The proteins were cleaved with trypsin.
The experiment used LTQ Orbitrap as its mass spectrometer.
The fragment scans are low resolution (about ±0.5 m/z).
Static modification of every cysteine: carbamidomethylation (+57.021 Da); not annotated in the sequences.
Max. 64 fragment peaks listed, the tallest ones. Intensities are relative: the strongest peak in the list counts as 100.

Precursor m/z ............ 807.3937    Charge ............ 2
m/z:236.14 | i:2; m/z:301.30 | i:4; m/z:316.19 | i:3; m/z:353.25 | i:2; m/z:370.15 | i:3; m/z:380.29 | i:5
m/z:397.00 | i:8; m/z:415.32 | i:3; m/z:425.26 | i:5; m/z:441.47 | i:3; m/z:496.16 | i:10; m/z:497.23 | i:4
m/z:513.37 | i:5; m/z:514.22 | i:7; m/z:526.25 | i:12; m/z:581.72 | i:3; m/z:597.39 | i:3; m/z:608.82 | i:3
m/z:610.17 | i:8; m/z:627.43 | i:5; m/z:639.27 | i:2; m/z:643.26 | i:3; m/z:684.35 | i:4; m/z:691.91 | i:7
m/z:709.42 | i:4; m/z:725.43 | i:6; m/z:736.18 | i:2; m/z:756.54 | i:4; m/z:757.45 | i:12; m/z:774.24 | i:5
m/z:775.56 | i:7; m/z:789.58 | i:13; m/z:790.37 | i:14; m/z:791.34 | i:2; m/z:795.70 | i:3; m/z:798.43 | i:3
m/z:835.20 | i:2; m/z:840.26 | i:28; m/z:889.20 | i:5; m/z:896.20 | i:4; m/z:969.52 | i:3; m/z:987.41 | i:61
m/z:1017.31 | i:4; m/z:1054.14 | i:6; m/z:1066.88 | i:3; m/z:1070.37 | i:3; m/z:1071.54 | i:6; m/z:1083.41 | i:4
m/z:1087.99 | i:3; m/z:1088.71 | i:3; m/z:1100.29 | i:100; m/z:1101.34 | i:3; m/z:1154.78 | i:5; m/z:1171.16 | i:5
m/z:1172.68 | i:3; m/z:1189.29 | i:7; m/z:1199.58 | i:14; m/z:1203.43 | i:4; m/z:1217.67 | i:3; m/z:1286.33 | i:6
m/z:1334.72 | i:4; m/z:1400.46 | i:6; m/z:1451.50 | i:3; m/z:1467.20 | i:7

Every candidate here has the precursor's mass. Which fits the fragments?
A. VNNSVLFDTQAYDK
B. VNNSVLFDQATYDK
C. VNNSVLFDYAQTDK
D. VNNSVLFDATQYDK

B, peptide VNNSVLFDQATYDK. Series b and y, matched ions: 17 for A, 20 for B, 14 for C and 16 for D.

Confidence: 0.99
Peaks accounted for: 425.26 is y3, 526.25 is y4, 725.43 is y6, 840.26 is y7, 987.41 is y8, 1100.29 is y9, 1199.58 is y10, 1400.46 is y12, 514.22 is b5, 627.43 is b6, 774.24 is b7, 889.20 is b8, 1017.31 is b9, 1189.29 is b11, 1083.41 is y9-NH3, 397.00 is b4-H2O, 496.16 is b5-H2O, 610.17 is b6-NH3, 1070.37 is b10-H2O, 1071.54 is b10-NH3, 757.45 is b7-NH3 or y13^2+, 798.43 is p-H2O^2+, 1101.34 is y9 13C